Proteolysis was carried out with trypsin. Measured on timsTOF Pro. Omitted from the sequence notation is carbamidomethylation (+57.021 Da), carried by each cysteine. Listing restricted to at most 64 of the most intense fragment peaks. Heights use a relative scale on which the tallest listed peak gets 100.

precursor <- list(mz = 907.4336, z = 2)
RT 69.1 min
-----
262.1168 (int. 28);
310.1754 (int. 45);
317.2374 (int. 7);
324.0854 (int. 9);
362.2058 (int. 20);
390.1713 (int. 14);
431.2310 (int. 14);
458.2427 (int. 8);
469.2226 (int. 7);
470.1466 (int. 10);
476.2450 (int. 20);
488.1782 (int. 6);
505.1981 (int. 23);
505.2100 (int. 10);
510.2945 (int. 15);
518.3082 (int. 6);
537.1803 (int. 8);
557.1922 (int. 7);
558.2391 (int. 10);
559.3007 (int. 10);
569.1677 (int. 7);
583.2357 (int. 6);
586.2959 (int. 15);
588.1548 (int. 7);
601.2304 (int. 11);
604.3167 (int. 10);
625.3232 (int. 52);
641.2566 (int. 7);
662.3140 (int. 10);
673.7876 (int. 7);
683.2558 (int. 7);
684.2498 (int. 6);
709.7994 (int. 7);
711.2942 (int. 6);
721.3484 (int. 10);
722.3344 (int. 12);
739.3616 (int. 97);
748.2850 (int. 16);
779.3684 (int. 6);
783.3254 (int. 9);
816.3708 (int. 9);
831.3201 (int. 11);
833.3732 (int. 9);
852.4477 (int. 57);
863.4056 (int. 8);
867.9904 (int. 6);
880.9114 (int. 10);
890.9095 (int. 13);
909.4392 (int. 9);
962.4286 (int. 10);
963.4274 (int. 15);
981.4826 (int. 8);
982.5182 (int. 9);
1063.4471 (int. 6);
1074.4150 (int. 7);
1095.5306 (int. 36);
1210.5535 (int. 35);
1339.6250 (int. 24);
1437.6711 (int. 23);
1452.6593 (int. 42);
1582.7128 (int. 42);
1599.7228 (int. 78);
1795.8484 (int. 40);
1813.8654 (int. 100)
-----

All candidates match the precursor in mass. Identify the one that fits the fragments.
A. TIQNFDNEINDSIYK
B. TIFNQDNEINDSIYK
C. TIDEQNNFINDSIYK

TIFNQDNEINDSIYK (B). For the b and y ions, the match counts are 12 for A, 15 for B and 7 for C.

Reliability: 99%
Fragment matches:
m/z 262.1168: internal FN
m/z 310.1754: y_2
m/z 362.2058: b_3
m/z 458.2427: b_4-H2O
m/z 476.2450: b_4
m/z 510.2945: y_4
m/z 586.2959: b_5-H2O
m/z 604.3167: b_5
m/z 625.3232: y_5
m/z 721.3484: y_6-H2O
m/z 722.3344: y_6-NH3
m/z 739.3616: y_6
m/z 833.3732: b_7
m/z 852.4477: y_7
m/z 962.4286: b_8
m/z 981.4826: y_8
m/z 1095.5306: y_9
m/z 1210.5535: y_10
m/z 1452.6593: y_12
m/z 1582.7128: y_13-NH3
m/z 1599.7228: y_13
m/z 1813.8654: p